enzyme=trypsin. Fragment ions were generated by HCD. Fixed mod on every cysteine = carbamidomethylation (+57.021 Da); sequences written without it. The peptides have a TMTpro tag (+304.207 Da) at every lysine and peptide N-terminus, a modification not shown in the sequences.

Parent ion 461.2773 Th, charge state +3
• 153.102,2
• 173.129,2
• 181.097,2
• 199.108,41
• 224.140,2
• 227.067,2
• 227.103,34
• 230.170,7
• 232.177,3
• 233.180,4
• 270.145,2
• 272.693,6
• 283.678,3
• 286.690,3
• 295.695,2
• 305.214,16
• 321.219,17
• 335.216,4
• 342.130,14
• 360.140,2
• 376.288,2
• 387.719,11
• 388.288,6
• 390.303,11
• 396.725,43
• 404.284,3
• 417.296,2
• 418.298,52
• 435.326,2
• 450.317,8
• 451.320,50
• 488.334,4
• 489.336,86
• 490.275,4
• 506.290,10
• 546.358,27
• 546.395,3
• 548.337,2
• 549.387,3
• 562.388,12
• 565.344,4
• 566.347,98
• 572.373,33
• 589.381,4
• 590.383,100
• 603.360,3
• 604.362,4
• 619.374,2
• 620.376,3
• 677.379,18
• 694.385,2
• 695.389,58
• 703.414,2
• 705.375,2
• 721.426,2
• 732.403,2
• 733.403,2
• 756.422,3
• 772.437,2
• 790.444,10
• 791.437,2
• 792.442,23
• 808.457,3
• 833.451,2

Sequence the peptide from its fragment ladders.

Since the precursor at m/z 461.2773 has charge 3+, its neutral mass is 1380.810 Da.

Start at 19.018 (water plus a proton) and follow the y series from the C-terminus:
y1 451.320: +432.302 = K(+304.21)
y2 566.347: +115.027 = D
y3 695.389: +129.042 = E
y4 792.442: +97.053 = P
Last y -> MH+ (whole peptide): 589.38 = an unresolved gap

The b ladder begins at 1.007 (a proton) and is read from the N-terminus:
b1 418.298: +417.291 = L/I with the terminal +304.21
b2 489.336: +71.038 = A
b3 590.383: +101.047 = T

Record: peptide LATPEDK, matched; mass 1380.811 Da, calculated. Telling L from I takes more than these masses.

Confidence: 98%
Peak labels: b3+ 590.383; y2+ 566.347; b2+ 489.336; y3+ 695.389; b1+ 418.298; y1+ 451.320; y4++ 396.725; int TP 199.108; int PE 227.103; b3-H2O+ 572.373; y4+ 792.442; y3-H2O+ 677.379; intact tag 305.214; int PED 342.130; a3+ 562.388; a1+ 390.303; y4-H2O++ 387.719; y2++ 283.678; int TP-H2O 181.097; y2-H2O+ 548.337; int ATP 270.145